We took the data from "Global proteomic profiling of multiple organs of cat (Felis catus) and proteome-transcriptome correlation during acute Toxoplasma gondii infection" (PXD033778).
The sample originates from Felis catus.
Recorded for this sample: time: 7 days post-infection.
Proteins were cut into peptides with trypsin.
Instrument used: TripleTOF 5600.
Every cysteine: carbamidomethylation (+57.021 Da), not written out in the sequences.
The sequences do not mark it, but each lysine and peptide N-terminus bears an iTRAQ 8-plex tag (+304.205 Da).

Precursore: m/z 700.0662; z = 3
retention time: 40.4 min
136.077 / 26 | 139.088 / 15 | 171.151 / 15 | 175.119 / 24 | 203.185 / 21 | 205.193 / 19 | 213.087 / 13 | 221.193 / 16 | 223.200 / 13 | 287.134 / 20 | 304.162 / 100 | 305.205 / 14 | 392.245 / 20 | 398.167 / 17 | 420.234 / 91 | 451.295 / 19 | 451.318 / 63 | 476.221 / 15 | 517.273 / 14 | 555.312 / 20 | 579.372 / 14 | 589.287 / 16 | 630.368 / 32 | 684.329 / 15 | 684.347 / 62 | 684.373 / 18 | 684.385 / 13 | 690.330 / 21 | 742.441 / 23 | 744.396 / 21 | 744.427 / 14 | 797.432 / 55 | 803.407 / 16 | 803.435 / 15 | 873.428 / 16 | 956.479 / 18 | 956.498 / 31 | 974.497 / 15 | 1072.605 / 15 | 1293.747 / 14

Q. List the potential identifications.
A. DPLNETVVALYQK [0.99]

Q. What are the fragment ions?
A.
* 420.234 = b1
* 451.318 = y1
* 630.368 = b3
* 956.498 = b6-H2O
* 136.077 = imm. Y
* 742.441 = y3
* 392.245 = a1
* 974.497 = b6
* 579.372 = y2
* 744.427 = b4

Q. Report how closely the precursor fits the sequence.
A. From the calculated m/z, 700.0717, an error of -7.8 ppm follows.

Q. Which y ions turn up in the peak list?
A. y1, y2 and y3.

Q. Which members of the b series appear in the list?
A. b1, b3, b4 and b6.